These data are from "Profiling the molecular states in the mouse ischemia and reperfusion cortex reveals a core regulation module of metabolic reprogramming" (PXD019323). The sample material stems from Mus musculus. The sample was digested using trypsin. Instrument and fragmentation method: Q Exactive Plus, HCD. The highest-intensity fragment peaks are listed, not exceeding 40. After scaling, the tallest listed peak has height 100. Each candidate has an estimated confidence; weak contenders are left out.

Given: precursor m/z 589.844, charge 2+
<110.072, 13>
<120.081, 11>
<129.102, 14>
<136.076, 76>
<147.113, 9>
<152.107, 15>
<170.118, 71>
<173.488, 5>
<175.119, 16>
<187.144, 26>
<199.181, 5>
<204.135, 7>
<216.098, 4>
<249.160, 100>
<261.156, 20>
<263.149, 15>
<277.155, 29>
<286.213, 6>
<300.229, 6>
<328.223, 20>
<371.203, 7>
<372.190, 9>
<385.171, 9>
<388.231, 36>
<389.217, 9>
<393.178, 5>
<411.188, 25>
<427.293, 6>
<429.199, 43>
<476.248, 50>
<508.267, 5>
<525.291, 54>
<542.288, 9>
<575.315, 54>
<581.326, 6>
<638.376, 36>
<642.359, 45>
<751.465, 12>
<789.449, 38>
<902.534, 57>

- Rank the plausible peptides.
  #1 YILK(+86.04)VSQGGK - fairly confident, 90%

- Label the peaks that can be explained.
  129.102: y1-H2O, 136.076: imm. Y, 147.113: y1, 204.135: y2, 216.098: int SQ, 249.160: a2, 261.156: y3, 277.155: b2, 300.229: int LK(+86.04)-CO, 328.223: int LK(+86.04), 371.203: y4-H2O, 372.190: y4-NH3, 389.217: y4, 427.293: int LK(+86.04)V, 476.248: y5, 575.315: y6, 581.326: p-NH3(2+), 789.449: y7, 902.534: y8

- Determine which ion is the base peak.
  Assignment for m/z 249.160: a2, i.e. the first 2 residues (YI), charge 1+, minus CO.

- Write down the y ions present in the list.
  y1, y2, y3, y4, y5, y6, y7 and y8.

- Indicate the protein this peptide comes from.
  Cathepsin D (Ctsd, P18242), residues 352 to 361.

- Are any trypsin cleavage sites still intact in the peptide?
  No missed cleavages.